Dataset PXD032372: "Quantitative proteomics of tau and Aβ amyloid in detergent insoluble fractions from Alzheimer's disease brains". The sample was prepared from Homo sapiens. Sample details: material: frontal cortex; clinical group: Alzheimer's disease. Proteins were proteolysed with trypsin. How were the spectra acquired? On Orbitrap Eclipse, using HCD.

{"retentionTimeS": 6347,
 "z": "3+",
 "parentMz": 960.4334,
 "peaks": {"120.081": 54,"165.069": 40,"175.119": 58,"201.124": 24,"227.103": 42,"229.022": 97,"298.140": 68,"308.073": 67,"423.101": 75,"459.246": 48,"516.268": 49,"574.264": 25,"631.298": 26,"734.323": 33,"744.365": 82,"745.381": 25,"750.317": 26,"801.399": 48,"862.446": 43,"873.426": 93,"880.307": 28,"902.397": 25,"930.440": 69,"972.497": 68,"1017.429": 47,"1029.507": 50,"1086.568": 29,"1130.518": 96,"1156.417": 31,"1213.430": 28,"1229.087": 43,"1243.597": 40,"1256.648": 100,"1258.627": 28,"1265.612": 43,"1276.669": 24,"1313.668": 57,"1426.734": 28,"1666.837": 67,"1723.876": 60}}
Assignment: M[+15.9949]C[+57.0215]DPGMTAFEPEALGNLVEGLDFH[+57.0215]R (prob. 0.55); else M[+15.9949]C[+57.0215]DPGMTAFEPEALGNLVEGLD[+57.0215]FHR (prob. 0.20)
Localization is not certain.
Marked peaks, taking the likeliest candidate: {"imm. F": 120.081, "y1+": 175.119, "int EP": 227.103, "int PEA": 298.140, "b2+": 308.073, "b3+": 423.101, "y3+": 516.268, "y4+": 631.298, "y5+": 744.365, "y6+": 801.399, "y15++": 862.446, "b8+": 880.307, "y7+": 930.440, "y8+": 1029.507, "b10+": 1156.417, "y22++": 1229.087, "y10+": 1256.648, "y11+": 1313.668, "y12+": 1426.734, "y15+": 1723.876}